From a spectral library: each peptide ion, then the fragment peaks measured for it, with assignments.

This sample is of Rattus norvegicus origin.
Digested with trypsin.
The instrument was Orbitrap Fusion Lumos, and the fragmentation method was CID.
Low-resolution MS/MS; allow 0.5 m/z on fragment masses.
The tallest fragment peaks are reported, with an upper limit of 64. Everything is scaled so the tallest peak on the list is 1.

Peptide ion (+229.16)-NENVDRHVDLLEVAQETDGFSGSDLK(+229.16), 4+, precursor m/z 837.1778
(376.31,0.28) "y1";
(377.26,0.07) "y1+i";
(444.27,0.09);
(463.29,0.08);
(489.33,0.31) "y2";
(490.36,0.11) "y2+i";
(589.01,0.08);
(604.48,0.13) "y3";
(605.44,0.07) "y3+i";
(607.30,0.23);
(635.30,0.09);
(654.81,0.09) "b9^2 or b15^3";
(656.51,0.10);
(691.51,0.12) "y4";
(692.47,0.12);
(698.04,0.19);
(706.37,0.38);
(722.85,0.14);
(731.31,0.15);
(732.09,0.11);
(748.43,0.34) "y5";
(749.42,0.20) "y5+i";
(764.08,0.14);
(767.70,0.08);
(768.52,0.11);
(770.07,0.43) "b18^3";
(777.04,0.08);
(785.16,0.08);
(789.12,0.59) "b19^3";
(792.88,0.07) "y13^2";
(802.19,0.09);
(805.24,0.07);
(805.97,0.10);
(814.76,0.07);
(817.40,0.08) "y6-H2O";
(819.46,0.17);
(822.59,0.12);
(823.63,0.11);
(824.34,0.08);
(825.49,0.08);
(828.73,0.79);
(861.25,0.51);
(867.16,0.75) "b21^3";
(880.26,0.16);
(882.26,0.22) "b13^2";
(886.22,0.23);
(888.17,0.08);
(909.06,0.33);
(915.18,0.40);
(917.80,0.15) "b14^2";
(945.59,0.11);
(953.69,0.88);
(981.72,0.08) "b15^2";
(982.56,0.13) "y7";
(985.12,0.12);
(988.72,0.07);
(991.34,1.00);
(1015.56,0.07);
(1039.49,0.07) "y8";
(1046.75,0.07);
(1068.26,0.07) "y18-H2O^2";
(1154.47,0.17) "y9 or b18^2";
(1182.94,0.10) "b19^2";
(1256.60,0.09) "b20^2"
Assignment confidence: firm, 99%

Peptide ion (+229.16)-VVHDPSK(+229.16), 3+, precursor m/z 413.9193
(201.03,0.04);
(229.12,0.01);
(230.17,0.02);
(269.27,0.09);
(283.26,0.15) "b3^2";
(304.72,0.02);
(331.22,0.03);
(331.90,0.01);
(340.76,1.00) "b4^2";
(366.25,0.01);
(375.32,0.01);
(376.25,0.15) "y1";
(377.30,0.02) "y1+i";
(382.50,0.02);
(383.28,0.24);
(384.25,0.04);
(388.39,0.01);
(396.73,0.02);
(397.37,0.41);
(399.43,0.04);
(406.74,0.01);
(407.92,0.12) "precursor-H2O^3";
(427.30,0.01);
(428.21,0.02);
(432.79,0.12) "b6^2";
(446.38,0.02);
(447.28,0.51) "y6-H2O^2";
(448.19,0.07);
(542.09,0.04);
(543.03,0.02);
(560.38,0.20) "y3";
(561.39,0.03) "y3+i";
(565.29,0.06) "b3";
(675.39,0.13) "y4";
(676.40,0.02) "y4+i";
(680.29,0.02) "b4"
Assignment confidence: firm, 98%

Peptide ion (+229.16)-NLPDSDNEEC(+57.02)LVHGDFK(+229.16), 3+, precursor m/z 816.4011
(344.24,0.09) "b1";
(376.25,0.09) "y1";
(416.77,0.40) "y5^2";
(457.27,0.41) "b2";
(458.21,0.07) "b2+i";
(522.28,0.07);
(523.31,0.63) "y2";
(524.26,0.13) "y2+i";
(557.90,0.23) "b8^2";
(564.33,0.09);
(602.80,0.08) "y8^2";
(603.43,0.07);
(613.44,0.08) "b9-H2O^2";
(622.41,0.08) "b9^2";
(635.36,0.17);
(638.39,0.21) "y3";
(639.31,0.07) "y3+i";
(648.14,0.11);
(667.46,0.09) "y9^2";
(669.42,0.36) "b4";
(670.38,0.08) "b4+i";
(690.47,0.08);
(693.54,0.09) "b10-H2O^2";
(695.44,1.00) "y4";
(696.43,0.24) "y4+i";
(713.49,0.07);
(764.04,0.10);
(780.68,0.10);
(784.59,0.07);
(786.28,0.11);
(789.11,0.30) "y11^2";
(798.62,0.17);
(799.62,0.08);
(804.88,0.10);
(807.53,0.18);
(810.63,0.08) "precursor-H2O^3";
(832.44,0.84) "y5";
(833.42,0.28) "y5+i";
(871.42,0.22) "b6";
(872.45,0.09) "b6+i";
(877.06,0.45) "b13^2";
(881.08,0.07) "y13-H2O^2";
(890.11,0.39) "y13^2";
(905.64,0.18) "b14^2";
(931.51,0.23) "y6";
(932.54,0.07) "y6+i";
(963.24,0.41) "b15^2";
(985.50,0.09) "b7";
(996.34,0.45) "y15^2";
(1036.94,0.13) "b16^2";
(1052.75,0.15) "y16^2";
(1109.74,0.07);
(1114.57,0.15) "b8";
(1145.32,0.09);
(1146.31,0.22);
(1147.24,0.12);
(1243.61,0.21) "b9";
(1244.63,0.07) "b9+i";
(1312.63,0.09);
(1403.71,0.08) "b10";
(1516.73,0.11) "b11";
(1517.71,0.06) "b11+i";
(1615.84,0.27) "b12";
(1616.85,0.21) "b12+i"
Assignment confidence: firm, 99%

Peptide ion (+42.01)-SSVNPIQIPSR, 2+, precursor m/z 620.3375
(298.09,0.12) "b3-H2O";
(316.17,0.14) "b3";
(359.17,0.53) "y3";
(376.25,0.13);
(412.13,0.07) "b4-H2O";
(430.19,0.11) "b4";
(446.78,0.06);
(462.83,0.18) "y8^2";
(472.24,0.34) "y4";
(476.15,0.15);
(477.22,0.13);
(478.17,0.11);
(490.77,0.21);
(499.89,0.14);
(528.13,0.07);
(529.54,0.10);
(544.23,0.09);
(545.94,0.09);
(548.51,0.06);
(549.23,0.06);
(554.56,0.07);
(555.89,0.19) "y10^2";
(559.53,0.06);
(563.73,0.07);
(570.46,0.07);
(574.28,0.07);
(575.47,0.13);
(576.30,0.06);
(581.93,0.07);
(584.67,0.11);
(589.48,0.09);
(590.23,0.08);
(592.34,0.18);
(593.45,0.10);
(597.39,0.12);
(598.26,0.10);
(599.24,0.11);
(600.23,0.13) "y5";
(602.21,0.56);
(603.03,0.16);
(603.92,0.16);
(604.96,0.11);
(605.97,0.07);
(608.42,0.20);
(609.52,0.13);
(610.53,0.06);
(611.50,1.00) "precursor-H2O^2";
(612.27,0.08);
(640.41,0.07) "b6";
(646.51,0.05);
(655.49,0.07);
(693.05,0.05);
(763.37,0.08);
(764.44,0.14);
(768.35,0.12) "b7";
(779.43,0.05);
(810.49,0.65) "y7";
(814.49,0.17);
(842.79,0.05);
(861.41,0.07);
(864.45,0.06) "b8-NH3";
(881.44,0.56) "b8";
(882.43,0.06) "b8+i";
(924.51,0.53) "y8"
Assignment confidence: firm, 98%

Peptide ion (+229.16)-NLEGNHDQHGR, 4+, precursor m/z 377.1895
(175.19,0.05) "y1";
(230.17,0.08);
(231.34,0.10);
(232.18,0.12) "y2";
(240.45,0.73);
(241.28,0.05);
(248.32,0.07);
(249.19,0.22) "y4^2";
(277.13,0.03);
(285.09,0.04);
(293.72,0.04);
(301.91,0.06);
(307.65,0.24) "y8^3";
(312.46,0.05);
(320.46,0.04);
(328.12,0.06);
(331.38,0.04);
(332.39,0.05);
(343.49,0.05);
(344.27,0.38) "b1";
(345.12,0.21);
(349.43,0.03);
(350.39,0.20);
(351.26,0.04);
(352.62,0.34);
(354.06,0.04);
(355.23,0.04);
(356.27,0.56);
(357.27,0.06);
(359.06,0.12);
(360.13,0.10);
(361.11,0.13);
(362.30,0.09);
(364.93,0.06);
(365.59,0.07);
(366.27,0.07);
(367.29,0.05);
(368.45,0.48);
(371.17,0.41);
(372.42,0.04);
(410.55,0.04);
(416.30,0.05);
(424.07,0.05);
(425.48,0.05);
(432.29,0.08);
(443.38,0.07);
(450.49,0.04);
(452.25,0.18);
(456.37,0.05);
(457.28,0.44) "b2";
(458.30,0.06) "b2+i";
(460.85,1.00) "y8^2";
(477.50,0.04);
(486.57,0.05);
(487.52,0.06);
(490.32,0.04);
(496.13,0.15);
(496.78,0.21);
(497.44,0.05);
(505.33,0.88) "b7^2";
(516.42,0.22) "y9-H2O^2";
(525.38,0.11) "y9^2";
(569.37,0.05);
(586.37,0.09) "b3"
Assignment confidence: firm, 99%

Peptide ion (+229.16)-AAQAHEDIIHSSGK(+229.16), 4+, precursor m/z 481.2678
(175.09,0.02);
(230.21,0.04);
(295.22,0.04);
(340.86,0.09);
(354.89,0.14) "b5^2";
(363.76,0.07);
(372.84,0.08) "y5^2";
(376.36,0.06) "y1";
(390.87,0.06);
(402.26,0.03);
(419.31,0.09) "b6^2";
(420.23,0.02);
(424.74,0.02);
(428.22,0.02);
(429.92,0.08);
(433.31,0.13) "y2";
(434.33,0.03) "y2+i";
(439.40,0.31) "b10^3";
(445.50,0.10);
(449.88,0.02);
(451.26,0.05);
(453.17,0.03);
(458.11,0.03);
(459.07,0.08);
(459.98,0.02);
(460.72,0.04);
(462.40,0.04);
(463.28,0.09);
(464.59,0.03);
(467.41,0.04);
(468.37,0.22);
(469.48,0.08);
(472.51,1.00) "a3";
(475.31,0.05);
(476.84,0.67);
(491.43,0.07);
(497.33,0.03);
(500.30,0.05) "b3";
(519.36,0.05);
(520.33,0.13) "y3";
(521.35,0.04) "y3+i";
(533.45,0.18) "b8^2";
(534.44,0.08);
(543.36,0.03);
(560.24,0.02);
(571.28,0.11) "b4";
(572.23,0.04) "b4+i";
(575.77,0.03);
(583.16,0.03);
(584.13,0.02);
(589.08,0.03);
(589.98,0.25) "b9^2";
(590.79,0.03);
(599.04,0.11) "y9-H2O^2";
(607.50,0.22) "y4";
(608.39,0.08) "y4+i";
(658.34,0.06);
(659.03,0.03);
(667.83,0.02);
(676.59,0.03);
(803.38,0.04);
(804.37,0.04);
(805.47,0.04);
(806.47,0.02)
Assignment confidence: firm, 99%